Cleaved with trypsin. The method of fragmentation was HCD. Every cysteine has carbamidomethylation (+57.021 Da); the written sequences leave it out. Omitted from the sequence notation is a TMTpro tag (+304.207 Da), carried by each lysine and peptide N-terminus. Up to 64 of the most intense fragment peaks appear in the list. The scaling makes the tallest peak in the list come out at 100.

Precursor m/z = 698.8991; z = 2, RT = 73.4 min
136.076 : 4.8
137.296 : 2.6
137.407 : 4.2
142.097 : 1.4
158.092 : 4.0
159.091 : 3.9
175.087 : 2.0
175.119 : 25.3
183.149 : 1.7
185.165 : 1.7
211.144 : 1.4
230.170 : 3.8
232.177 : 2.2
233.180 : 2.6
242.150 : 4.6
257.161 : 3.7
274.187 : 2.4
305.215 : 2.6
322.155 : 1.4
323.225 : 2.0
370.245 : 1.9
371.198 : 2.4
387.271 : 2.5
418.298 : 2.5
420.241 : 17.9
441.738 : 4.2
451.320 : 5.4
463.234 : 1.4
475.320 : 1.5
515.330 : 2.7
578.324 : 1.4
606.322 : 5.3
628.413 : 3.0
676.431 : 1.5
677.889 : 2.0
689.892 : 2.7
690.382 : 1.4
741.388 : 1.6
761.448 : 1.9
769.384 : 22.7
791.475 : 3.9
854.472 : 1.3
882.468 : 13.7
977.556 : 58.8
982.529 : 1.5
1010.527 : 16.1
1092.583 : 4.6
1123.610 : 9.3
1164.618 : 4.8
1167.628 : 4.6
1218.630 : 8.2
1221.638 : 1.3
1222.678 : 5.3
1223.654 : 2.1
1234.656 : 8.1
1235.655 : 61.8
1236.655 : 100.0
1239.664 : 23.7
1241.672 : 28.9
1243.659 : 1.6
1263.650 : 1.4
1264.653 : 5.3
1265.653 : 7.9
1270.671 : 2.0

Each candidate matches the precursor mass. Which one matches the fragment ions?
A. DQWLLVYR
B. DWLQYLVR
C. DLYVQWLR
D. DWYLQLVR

Candidate D, DWYLQLVR. How many b and y ions does each candidate match? 4 for A, 10 for B, 4 for C and 14 for D.

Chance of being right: 99%
Peak annotations: 175.119 -> y1; 274.187 -> y2; 387.271 -> y3; 515.330 -> y4; 628.413 -> y5; 791.475 -> y6; 977.556 -> y7; 420.241 -> b1; 606.322 -> b2; 769.384 -> b3; 882.468 -> b4; 1010.527 -> b5; 1123.610 -> b6; 1222.678 -> b7; 158.092 -> y1-NH3; 257.161 -> y2-NH3; 370.245 -> y3-NH3; 578.324 -> a2; 741.388 -> a3; 854.472 -> a4; 982.529 -> a5; 689.892 -> parent-H2O++; 690.382 -> parent-NH3++; 463.234 -> int. WYL; 136.076 -> immonium Y; 159.091 -> immonium W; 305.215 -> intact tag